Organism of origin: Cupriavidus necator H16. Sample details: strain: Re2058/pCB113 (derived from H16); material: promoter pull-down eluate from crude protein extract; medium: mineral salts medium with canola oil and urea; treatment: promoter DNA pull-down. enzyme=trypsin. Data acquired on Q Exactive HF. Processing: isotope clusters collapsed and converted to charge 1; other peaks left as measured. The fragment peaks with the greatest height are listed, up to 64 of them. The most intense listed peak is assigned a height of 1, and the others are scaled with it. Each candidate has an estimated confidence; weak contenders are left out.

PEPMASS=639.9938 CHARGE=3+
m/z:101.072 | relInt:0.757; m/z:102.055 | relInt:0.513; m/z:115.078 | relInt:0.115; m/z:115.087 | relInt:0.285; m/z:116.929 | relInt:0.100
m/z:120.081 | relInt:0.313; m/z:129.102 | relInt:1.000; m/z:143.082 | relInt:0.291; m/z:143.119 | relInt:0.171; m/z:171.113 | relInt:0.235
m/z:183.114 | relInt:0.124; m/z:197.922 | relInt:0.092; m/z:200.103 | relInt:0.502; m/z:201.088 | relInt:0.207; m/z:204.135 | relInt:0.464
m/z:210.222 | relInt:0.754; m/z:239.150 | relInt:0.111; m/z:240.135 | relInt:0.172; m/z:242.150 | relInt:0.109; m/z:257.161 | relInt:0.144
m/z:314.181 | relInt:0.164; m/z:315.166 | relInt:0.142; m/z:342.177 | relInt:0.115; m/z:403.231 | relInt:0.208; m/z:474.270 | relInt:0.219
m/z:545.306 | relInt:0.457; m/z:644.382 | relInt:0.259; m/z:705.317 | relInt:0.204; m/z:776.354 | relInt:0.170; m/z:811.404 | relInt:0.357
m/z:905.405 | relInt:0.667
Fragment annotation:
101.072  imm Q
102.055  imm E
120.081  imm F
204.135  y(2)
239.150  b(2)-18
240.135  b(2)-17
242.150  int(VAA)
257.161  b(2)
314.181  y(7)-17(2+)
315.166  y(3)-17
342.177  int(AAAQ)
403.231  y(4)
474.270  y(5)
545.306  y(6)
644.382  y(7)
705.317  b(6)
776.354  b(7)
905.405  b(8)
Proposed peptide: KQDDFAAEVAAQVAAAQKG (confidence 0.99)
Mods: none
Mass error: +0.2 ppm
Bonds covered: 9 of 18